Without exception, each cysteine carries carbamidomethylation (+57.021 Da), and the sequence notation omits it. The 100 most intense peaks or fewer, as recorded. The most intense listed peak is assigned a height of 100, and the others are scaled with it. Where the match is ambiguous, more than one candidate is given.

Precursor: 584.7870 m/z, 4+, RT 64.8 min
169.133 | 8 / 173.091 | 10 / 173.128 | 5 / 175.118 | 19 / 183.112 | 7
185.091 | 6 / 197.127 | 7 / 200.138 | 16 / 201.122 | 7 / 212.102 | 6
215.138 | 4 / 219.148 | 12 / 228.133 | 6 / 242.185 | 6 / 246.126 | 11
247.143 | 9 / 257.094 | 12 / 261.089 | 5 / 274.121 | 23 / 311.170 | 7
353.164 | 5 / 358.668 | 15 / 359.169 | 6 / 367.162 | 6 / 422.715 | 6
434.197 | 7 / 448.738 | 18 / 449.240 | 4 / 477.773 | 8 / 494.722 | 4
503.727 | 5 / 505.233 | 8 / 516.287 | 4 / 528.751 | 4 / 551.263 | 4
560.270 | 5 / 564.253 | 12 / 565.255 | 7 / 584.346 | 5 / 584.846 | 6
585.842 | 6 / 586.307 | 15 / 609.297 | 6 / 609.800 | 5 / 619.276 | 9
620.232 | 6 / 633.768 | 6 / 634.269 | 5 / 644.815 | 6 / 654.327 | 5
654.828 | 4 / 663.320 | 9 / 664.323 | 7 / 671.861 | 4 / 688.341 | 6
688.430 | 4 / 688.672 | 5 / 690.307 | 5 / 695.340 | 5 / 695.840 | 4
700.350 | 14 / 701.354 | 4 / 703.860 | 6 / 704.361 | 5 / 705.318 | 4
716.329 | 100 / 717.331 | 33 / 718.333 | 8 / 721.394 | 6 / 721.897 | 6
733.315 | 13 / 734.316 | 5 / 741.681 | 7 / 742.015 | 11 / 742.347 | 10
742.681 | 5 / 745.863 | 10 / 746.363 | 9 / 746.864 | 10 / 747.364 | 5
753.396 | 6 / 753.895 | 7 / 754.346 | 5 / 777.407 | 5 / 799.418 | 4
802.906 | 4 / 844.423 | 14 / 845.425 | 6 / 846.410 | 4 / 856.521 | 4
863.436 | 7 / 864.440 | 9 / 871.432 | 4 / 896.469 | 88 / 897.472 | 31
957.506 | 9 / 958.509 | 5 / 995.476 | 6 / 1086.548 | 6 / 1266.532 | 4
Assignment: ICANHHITTAMELKPNAGSDR (high, 99%)
Formula: C96H158N32O32S2 | Bond coverage: 15 of 20 | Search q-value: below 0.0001 | Protein match: Ran-specific GTPase-activating protein (ranbp1, A0A671YRK2) | Taxon: Sparus aurata
Annotation: 173.091 is internal TA | 175.118 is y1 | 197.127 is internal IT-H2O | 212.102 is internal PN | 215.138 is internal IT | 242.185 is internal LK | 246.126 is a2 | 261.089 is internal ME | 274.121 is b2 | 358.668 is y7++ | 359.169 is y7++ isotope | 367.162 is b6++ | 422.715 is y8++ | 434.197 is y4 | 505.233 is y5 | 551.263 is b10-H2O++ | 560.270 is b10++ | 609.297 is y11++ | 609.800 is y11++ isotope | 619.276 is y6 | 644.815 is y12++ | 688.341 is y19+++ | 688.672 is y19+++ isotope | 690.307 is b12++ | 695.340 is y13++ | 695.840 is y13++ isotope | 705.318 is a6 | 716.329 is y7 | 717.331 is y7 isotope | 718.333 is y7 2nd isotope | 733.315 is b6 | 734.316 is b6 isotope | 741.681 is y20+++ | 742.015 is y20+++ isotope | 742.347 is y20+++ 2nd isotope | 742.681 is y20+++ 3rd isotope | 745.863 is y14++ | 746.363 is y14++ isotope | 746.864 is y14++ 2nd isotope | 747.364 is y14++ 3rd isotope | 844.423 is y8 | 845.425 is y8 isotope | 957.506 is y9 | 958.509 is y9 isotope | 1086.548 is y10

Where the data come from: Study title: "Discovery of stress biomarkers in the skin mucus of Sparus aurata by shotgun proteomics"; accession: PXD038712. Source organism: Sparus aurata. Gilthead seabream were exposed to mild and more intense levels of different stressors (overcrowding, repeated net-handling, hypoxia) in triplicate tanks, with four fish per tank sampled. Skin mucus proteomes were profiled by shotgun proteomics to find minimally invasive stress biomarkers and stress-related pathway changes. The sample: material: skin mucus; treatment: hypoxia. Proteolysis was carried out with trypsin. The spectra were recorded on Q Exactive.